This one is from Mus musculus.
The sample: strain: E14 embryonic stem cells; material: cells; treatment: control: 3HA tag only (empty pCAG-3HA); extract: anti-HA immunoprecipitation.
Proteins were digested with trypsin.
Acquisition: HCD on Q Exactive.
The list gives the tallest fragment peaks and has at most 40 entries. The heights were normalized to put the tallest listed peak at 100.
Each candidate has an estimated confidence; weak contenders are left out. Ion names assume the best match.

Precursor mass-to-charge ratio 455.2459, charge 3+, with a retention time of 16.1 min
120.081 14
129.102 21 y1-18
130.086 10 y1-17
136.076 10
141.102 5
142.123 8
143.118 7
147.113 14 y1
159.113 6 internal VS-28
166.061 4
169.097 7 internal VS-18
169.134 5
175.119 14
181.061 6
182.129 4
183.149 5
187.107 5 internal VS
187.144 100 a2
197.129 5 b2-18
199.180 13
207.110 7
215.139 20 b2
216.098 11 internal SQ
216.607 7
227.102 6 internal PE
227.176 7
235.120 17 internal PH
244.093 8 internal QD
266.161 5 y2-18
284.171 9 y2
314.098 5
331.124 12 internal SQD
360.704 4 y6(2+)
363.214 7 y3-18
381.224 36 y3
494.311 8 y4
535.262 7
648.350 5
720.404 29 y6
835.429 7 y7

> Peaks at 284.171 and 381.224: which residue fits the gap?
The distance between the peaks is 97.053, which fits the residue mass of proline (P), 97.053.

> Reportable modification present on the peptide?
No, there is none to report.

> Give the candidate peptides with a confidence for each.
TIVSQDPELPHK
Confidence: secure, 99%

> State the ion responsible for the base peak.
m/z 187.144: a2, the first 2 residues (TI), charge 1+, minus CO.

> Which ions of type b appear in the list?
b2.